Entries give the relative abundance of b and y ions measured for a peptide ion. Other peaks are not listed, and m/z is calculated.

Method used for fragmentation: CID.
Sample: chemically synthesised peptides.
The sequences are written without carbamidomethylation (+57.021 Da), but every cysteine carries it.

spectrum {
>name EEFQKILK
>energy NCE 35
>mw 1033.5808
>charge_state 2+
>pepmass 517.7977
#m/e,Abund,annotation
147.113,8,y1
251.192,3,y4 2+
259.092,23,b2
260.197,35,y2
315.221,3,y5 2+
331.661,3,b5 2+
373.281,34,y3
388.755,84,y6 2+
406.161,8,b3
444.745,32,b7 2+
453.276,59,y7 2+
501.376,68,y4
534.219,5,b4
629.434,34,y5
662.314,7,b5
775.398,23,b6
776.503,100,y6
888.483,58,b7
905.545,4,y7
}

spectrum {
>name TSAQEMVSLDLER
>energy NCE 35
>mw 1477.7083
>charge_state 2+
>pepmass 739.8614
#m/e,Abund,annotation
260.124,1,b3
304.162,6,y2
388.183,7,b4
417.246,13,y3
481.752,4,y8 2+
517.225,11,b5
532.273,45,y4
610.303,14,y10 2+
645.357,36,y5
648.266,16,b6
689.338,3,y12 2+
732.389,100,y6
747.334,6,b7
831.457,52,y7
834.366,7,b8
947.450,10,b9
962.498,38,y8
1062.477,7,b10
1091.540,29,y9
1175.561,3,b11
1219.599,6,y10
1290.636,3,y11
1304.604,4,b12
}

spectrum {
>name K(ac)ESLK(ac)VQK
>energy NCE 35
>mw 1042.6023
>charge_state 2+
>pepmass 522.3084
#m/e,Abund,annotation
250.639,1,b4 2+
272.676,1,y4 2+
275.171,8,y2
300.155,24,b2
329.218,1,y5 2+
372.734,2,y6 2+
374.240,14,y3
387.187,8,b3
449.256,2,b7 2+
500.271,11,b4
544.345,14,y4
657.429,14,y5
670.377,8,b5
744.461,100,y6
769.445,11,b6
873.504,6,y7
897.504,18,b7
}

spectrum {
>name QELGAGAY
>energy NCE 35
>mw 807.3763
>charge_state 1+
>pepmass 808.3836
#m/e,Abund,annotation
258.108,3,b2
310.140,1,y3
371.193,4,b3
381.177,4,y4
428.214,4,b4
438.198,16,y5
499.251,23,b5
551.282,51,y6
556.273,18,b6
627.310,100,b7
}

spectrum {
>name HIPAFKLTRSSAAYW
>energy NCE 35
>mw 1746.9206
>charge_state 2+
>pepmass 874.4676
#m/e,Abund,annotation
251.150,7,b2
368.160,4,y2
439.198,1,y3
454.771,1,b8 2+
471.227,2,y8 2+
527.769,1,y9 2+
566.309,4,b5
576.338,1,b10 2+
597.267,2,y5
619.854,6,b11 2+
655.372,4,b12 2+
665.351,4,y11 2+
684.299,2,y6
690.891,12,b13 2+
694.404,4,b6
700.870,1,y12 2+
749.396,100,y13 2+
772.423,62,b14 2+
805.938,14,y14 2+
807.488,5,b7
840.400,5,y7
908.535,2,b8
941.448,8,y8
1054.532,11,y9
1064.636,5,b9
1151.668,1,b10
1182.627,6,y10
1238.700,3,b11
1309.738,1,b12
1329.695,2,y11
1380.775,2,b13
1497.785,99,y13
}

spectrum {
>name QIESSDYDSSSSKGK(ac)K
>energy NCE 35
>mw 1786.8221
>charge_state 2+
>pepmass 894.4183
#m/e,Abund,annotation
317.218,2,y2
371.193,6,b3
374.240,16,y3
425.735,2,y8 2+
458.225,4,b4
502.335,6,y4
545.257,1,b5
564.780,22,y10 2+
589.367,5,y5
622.294,5,y11 2+
660.284,7,b6
665.810,10,y12 2+
676.399,19,y6
707.802,2,b13 2+
709.326,24,y13 2+
763.431,10,y7
773.847,20,y14 2+
821.366,12,b15 2+
823.347,6,b7
830.389,51,y15 2+
850.463,100,y8
938.374,17,b8
965.490,30,y9
1112.438,5,b10
1128.553,27,y10
1243.580,18,y11
1330.612,13,y12
1414.597,4,b13
1417.644,23,y13
1471.618,3,b14
1546.687,10,y14
1641.724,2,b15
}

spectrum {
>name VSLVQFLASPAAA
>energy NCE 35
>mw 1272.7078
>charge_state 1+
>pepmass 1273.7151
#m/e,Abund,annotation
527.319,1,b5
600.335,3,y7
674.387,3,b6
747.404,10,y8
787.471,12,b7
858.508,27,b8
875.462,3,y9
945.540,66,b9
1042.593,4,b10
1087.615,1,y11
1113.630,28,b11
1184.667,100,b12
}

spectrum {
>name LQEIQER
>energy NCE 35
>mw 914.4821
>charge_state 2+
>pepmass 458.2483
#m/e,Abund,annotation
175.119,2,y1
242.150,35,b2
304.162,4,y2
371.193,12,b3
401.706,10,y6 2+
432.220,12,y3
484.277,4,b4
545.304,19,y4
612.335,2,b5
674.347,100,y5
741.378,1,b6
802.405,2,y6
}

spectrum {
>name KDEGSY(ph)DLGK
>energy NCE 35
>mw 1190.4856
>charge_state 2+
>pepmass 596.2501
#m/e,Abund,annotation
204.134,20,y2
244.129,18,b2
317.218,100,y3
338.141,3,y5 2+
373.172,14,b3
410.168,1,y7 2+
430.193,3,b4
432.245,6,y4
517.225,4,b5
523.197,2,b9 2+
532.203,7,y9 2+
675.275,5,y5
760.255,3,b6
762.307,11,y6
819.328,63,y7
875.282,99,b7
948.371,18,y8
988.366,29,b8
1045.387,29,b9
1063.398,80,y9
}

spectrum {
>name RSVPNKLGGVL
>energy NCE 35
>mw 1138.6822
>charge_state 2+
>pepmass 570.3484
#m/e,Abund,annotation
231.170,2,y2
244.140,8,b2
341.703,4,b6 2+
343.209,100,b3
345.213,3,y4
350.721,3,y7 2+
398.245,15,b7 2+
399.248,2,y8 2+
426.756,13,b8 2+
440.262,8,b4
455.267,19,b9 2+
458.297,6,y5
492.298,1,y10 2+
504.801,40,b10 2+
554.305,33,b5
586.392,4,y6
682.399,42,b6
700.435,3,y7
795.484,40,b7
797.488,22,y8
852.505,8,b8
896.556,2,y9
909.526,6,b9
983.588,4,y10
}

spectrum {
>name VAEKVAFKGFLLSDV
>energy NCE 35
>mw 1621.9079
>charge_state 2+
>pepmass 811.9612
#m/e,Abund,annotation
300.155,3,b3
320.145,2,y3
428.250,9,b4
433.229,5,y4
527.319,19,b5
539.308,1,b10 2+
546.313,4,y5
595.850,4,b11 2+
598.356,17,b6
652.392,21,b12 2+
662.387,10,y12 2+
693.382,2,y6
695.908,17,b13 2+
726.909,11,y13 2+
745.424,29,b7
750.403,5,y7
753.422,100,b14 2+
762.427,19,y14 2+
873.519,14,b8
878.498,14,y8
930.541,2,b9
1025.567,20,y9
1077.609,11,b10
1096.604,34,y10
1190.693,15,b11
1195.672,20,y11
1303.777,8,b12
1323.767,1,y12
1390.809,1,b13
}

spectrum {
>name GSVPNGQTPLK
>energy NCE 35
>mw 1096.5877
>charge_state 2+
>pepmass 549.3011
#m/e,Abund,annotation
244.129,3,b3
357.250,3,y3
427.740,100,y8 2+
458.297,3,y4
477.274,13,y9 2+
640.305,1,b7
643.377,2,y6
741.353,2,b8
757.420,2,y7
838.405,3,b9
854.473,33,y8
951.489,2,b10
}

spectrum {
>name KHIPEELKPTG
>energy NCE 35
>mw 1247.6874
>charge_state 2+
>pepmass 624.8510
#m/e,Abund,annotation
266.161,6,b2
274.140,18,y3
379.245,29,b3
402.235,4,y4
476.298,1,b4
488.285,1,b8 2+
515.319,8,y5
536.811,4,b9 2+
560.803,76,y10 2+
587.335,26,b10 2+
605.341,3,b5
644.361,2,y6
734.383,7,b6
773.404,3,y7
847.467,12,b7
870.457,100,y8
975.562,32,b8
983.541,18,y9
1120.600,6,y10
}